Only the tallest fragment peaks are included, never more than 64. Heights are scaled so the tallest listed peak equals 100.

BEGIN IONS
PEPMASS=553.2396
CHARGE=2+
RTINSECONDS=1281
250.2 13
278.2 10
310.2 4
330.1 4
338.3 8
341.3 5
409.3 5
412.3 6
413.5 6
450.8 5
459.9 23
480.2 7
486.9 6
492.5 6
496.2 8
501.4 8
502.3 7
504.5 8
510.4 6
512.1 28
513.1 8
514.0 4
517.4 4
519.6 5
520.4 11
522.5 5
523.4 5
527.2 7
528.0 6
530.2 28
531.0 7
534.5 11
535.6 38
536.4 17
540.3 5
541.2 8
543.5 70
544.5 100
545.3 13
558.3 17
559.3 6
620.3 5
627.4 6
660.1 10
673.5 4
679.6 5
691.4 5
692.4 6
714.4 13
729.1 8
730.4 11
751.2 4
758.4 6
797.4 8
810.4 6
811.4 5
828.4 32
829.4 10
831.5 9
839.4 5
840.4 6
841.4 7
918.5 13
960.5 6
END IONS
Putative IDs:
1. NYNSM(ox)AAYR: 0.99
PTMs: oxidation on M5; Calculated mass: 1104.4658 Da; Precursor error: -1.1 ppm; Matched intensity: 29%; Bonds covered: 6 of 8; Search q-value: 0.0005; From protein: Retinol dehydrogenase 13 (A0A8W8I872); Residues: 205-213; Protein's organism: Magallana gigas
Interpreted peaks: 250.2 = a_2; 278.2 = b_2; 338.3 = y_2; 409.3 = y_3; 480.2 = y_4; 544.5 = precursor-H2O 2+; 627.4 = y_5; 714.4 = y_6; 751.2 = b_7-NH3; 810.4 = y_7-H2O; 828.4 = y_7; 829.4 = y_7 M+1

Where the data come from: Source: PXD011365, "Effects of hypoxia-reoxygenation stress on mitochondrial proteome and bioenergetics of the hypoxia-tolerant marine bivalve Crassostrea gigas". The analysed material came from Magallana gigas. Sample conditions: material: gill mitochondria; extract: phosphoprotein-enriched mitochondrial proteins. Digestion was done with trypsin. Ion dissociation was performed by CID. The fragment scans are low resolution (about ±0.5 m/z).